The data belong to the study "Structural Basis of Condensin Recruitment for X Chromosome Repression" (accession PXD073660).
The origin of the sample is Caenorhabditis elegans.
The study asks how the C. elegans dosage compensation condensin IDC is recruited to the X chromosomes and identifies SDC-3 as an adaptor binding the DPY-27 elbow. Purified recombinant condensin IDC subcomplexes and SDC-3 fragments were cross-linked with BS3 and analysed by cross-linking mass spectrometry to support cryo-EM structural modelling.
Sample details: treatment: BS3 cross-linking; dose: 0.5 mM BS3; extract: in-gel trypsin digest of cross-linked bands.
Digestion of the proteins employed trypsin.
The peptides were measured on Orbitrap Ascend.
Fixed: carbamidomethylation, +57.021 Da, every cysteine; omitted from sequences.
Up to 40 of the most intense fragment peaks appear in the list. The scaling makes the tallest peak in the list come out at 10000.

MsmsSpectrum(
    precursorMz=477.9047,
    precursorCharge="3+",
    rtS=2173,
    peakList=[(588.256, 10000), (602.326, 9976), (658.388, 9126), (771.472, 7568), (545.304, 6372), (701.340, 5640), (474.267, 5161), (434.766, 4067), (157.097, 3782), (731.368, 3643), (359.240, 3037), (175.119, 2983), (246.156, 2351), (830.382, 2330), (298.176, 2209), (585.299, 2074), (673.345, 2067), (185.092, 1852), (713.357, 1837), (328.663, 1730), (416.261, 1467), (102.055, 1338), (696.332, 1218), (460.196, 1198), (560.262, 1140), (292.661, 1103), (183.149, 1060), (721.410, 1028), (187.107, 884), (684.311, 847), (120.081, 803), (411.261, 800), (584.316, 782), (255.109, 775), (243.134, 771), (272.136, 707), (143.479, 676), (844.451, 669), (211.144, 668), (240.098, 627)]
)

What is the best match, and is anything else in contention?
DRMGQLEQDIAR - confident

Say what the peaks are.
102.055	E immonium
175.119	y1
243.134	internal LE
246.156	y2
255.109	b2-NH3
272.136	b2
292.661	y5-H2O 2+
359.240	y3
460.196	b4
474.267	y4
560.262	a5
584.316	y5-H2O
585.299	y5-NH3
588.256	b5
602.326	y5
673.345	a6
684.311	b6-NH3
701.340	b6
713.357	y6-H2O
731.368	y6
830.382	b7
844.451	y7

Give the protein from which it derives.
Chromosome condensation protein dpy-27 (dpy-27, P48996), residues 923 to 934.

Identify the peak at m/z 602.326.
The ion at m/z 602.326 is y5, corresponding to the last 5 residues (QDIAR), charge 1+.

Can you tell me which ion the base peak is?
m/z 588.256 is due to b5, that is, the first 5 residues (DRMGQ), charge 1+.